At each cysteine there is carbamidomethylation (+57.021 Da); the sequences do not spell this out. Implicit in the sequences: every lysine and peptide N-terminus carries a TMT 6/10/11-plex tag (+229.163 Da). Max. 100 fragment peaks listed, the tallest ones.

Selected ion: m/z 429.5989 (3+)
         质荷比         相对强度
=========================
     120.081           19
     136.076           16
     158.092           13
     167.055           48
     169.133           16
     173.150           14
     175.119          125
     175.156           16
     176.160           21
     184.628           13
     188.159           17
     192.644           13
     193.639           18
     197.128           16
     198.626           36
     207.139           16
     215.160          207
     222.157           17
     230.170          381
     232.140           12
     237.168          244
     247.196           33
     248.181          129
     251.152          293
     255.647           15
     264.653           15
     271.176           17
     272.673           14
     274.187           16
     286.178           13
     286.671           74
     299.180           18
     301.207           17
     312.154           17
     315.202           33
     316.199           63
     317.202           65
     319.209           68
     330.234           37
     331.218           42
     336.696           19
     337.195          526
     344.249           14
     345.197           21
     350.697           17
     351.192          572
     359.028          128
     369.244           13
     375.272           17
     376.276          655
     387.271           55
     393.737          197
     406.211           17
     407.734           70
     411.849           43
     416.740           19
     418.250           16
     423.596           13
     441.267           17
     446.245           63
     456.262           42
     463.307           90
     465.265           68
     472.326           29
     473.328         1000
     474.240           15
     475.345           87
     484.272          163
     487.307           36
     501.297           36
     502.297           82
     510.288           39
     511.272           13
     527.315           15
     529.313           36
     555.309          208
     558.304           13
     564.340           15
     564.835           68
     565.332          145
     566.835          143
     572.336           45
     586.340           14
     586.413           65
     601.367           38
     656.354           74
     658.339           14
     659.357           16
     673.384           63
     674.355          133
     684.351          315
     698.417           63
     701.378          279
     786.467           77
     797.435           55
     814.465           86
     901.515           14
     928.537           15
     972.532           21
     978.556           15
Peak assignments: 376.276 [y1], 473.328 [y2], 237.168 [y2++], 586.413 [y3], 901.515 [y6], 193.639 [b1++], 501.297 [b2], 251.152 [b2++], 572.336 [b3], 286.671 [b3++], 701.378 [b4], 351.192 [b4++], 814.465 [b5], 407.734 [b5++], 456.262 [b6++], 484.272 [b2-NH3], 555.309 [b3-NH3], 684.351 [b4-NH3], 797.435 [b5-NH3], 673.384 [a4], 786.467 [a5], 423.596 [precursor-H2O+++], 230.170 [intact tag]
Suggested sequence: RDAELPK
Estimated probability: 0.99
PTMs: only the fixed ones; Calculated monoisotopic mass: 1285.7760 Da; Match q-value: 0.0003; Protein match: Bifunctional polynucleotide phosphatase/kinase (PNKP, Q96T60); Protein positions: 131-137; Organism: Homo sapiens; Neutral mass: 1285.775 Da

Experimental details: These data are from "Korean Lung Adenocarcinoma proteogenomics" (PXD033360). organism=Homo sapiens. Experimental condition: material: lung tissue; clinical group: never-smoker lung adenocarcinoma without EGFR or ALK alteration; extract: tryptic peptides, high-pH reversed-phase fraction, global proteome; fraction: 8. The protease used was trypsin. Mass spectrometer Q Exactive, fragmentation HCD.